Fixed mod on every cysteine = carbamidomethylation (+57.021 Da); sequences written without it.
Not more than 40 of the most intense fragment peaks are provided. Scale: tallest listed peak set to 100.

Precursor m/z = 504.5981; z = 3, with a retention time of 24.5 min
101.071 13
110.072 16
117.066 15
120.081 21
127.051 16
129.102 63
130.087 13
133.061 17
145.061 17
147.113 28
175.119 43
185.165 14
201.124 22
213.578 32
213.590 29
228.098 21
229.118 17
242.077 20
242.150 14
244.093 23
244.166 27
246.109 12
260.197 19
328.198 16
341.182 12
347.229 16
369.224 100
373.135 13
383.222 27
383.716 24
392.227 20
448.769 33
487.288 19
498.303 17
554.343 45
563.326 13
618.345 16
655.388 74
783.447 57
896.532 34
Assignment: GSDQEVIQTGKPPR (99%)
Molecular formula: C63H106N20O23
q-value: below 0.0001
Source protein: Phosphoinositide 3-kinase regulatory subunit 4 (PIK3R4, Q99570)
Taxon: Homo sapiens
Peak annotations: y1 at 175.119, y3 at 369.224, y5 at 554.343, y6 at 655.388, y6^2 at 328.198, y7 at 783.447, y7^2 at 392.227, y8 at 896.532, y8^2 at 448.769, y9^2 at 498.303, b2 at 145.061, y7-18^2 at 383.222, y7-17^2 at 383.716, y11-17^2 at 618.345, b2-18 at 127.051, b3-18 at 242.077, a2 at 117.066, internal EV-28 at 201.124, internal EV at 229.118, internal IQ at 242.150, internal DQ at 244.093, internal DQE at 373.135, imm(Q) at 101.071

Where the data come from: Recorded for this sample: material: SDS-PAGE gel band of immunoprecipitate; treatment: immunoprecipitation with monoclonal antibody; extract: antibody pull-down, in-gel digest. The protein sample was treated with trypsin for digestion. Spectra were acquired by HCD fragmentation.